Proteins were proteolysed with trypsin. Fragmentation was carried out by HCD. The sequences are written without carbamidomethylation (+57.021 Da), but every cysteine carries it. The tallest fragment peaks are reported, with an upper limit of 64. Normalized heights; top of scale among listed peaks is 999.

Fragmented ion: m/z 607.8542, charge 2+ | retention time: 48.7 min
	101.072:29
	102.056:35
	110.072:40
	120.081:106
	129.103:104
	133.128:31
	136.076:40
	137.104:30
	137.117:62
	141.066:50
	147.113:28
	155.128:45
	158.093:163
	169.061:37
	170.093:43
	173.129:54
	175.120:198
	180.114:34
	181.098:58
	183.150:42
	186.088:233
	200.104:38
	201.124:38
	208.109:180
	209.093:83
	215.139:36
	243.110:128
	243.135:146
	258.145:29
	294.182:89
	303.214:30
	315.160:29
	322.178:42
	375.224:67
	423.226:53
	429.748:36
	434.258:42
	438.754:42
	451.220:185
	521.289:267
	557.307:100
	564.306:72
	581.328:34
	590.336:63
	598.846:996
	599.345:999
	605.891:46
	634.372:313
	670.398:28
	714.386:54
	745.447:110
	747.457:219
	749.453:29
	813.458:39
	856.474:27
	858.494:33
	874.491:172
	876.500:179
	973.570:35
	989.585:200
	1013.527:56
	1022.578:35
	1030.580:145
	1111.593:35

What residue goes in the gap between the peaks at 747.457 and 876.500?
Between the peaks lies a gap of 129.043, matching glutamate (E), for which the residue mass is 129.043.

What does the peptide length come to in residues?
The peptide has 10 residues.

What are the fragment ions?
175.12 = y1 | 303.21 = y2 | 434.26 = y3 | 521.29 = y4 | 634.37 = y5 | 747.46 = y6 | 876.50 = y7 | 438.75 = y7^2 | 989.59 = y8 | 581.33 = b5 | 158.09 = y1-17 | 858.49 = y7-18 | 429.75 = y7-18^2 | 208.11 = b2-18 | 209.09 = b2-17 | 322.18 = b3-17 | 451.22 = b4-17 | 564.31 = b5-17 | 1022.58 = b9-18 | 101.07 = a1 | 598.85 = parent-18^2 | 173.13 = int LS-28 | 201.12 = int LS | 215.14 = int IE-28 | 243.14 = int IE | 102.06 = imm. E | 599.35 = parent-18^2 M+1

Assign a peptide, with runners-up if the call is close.
QPIELLSMKR (prob. 0.99)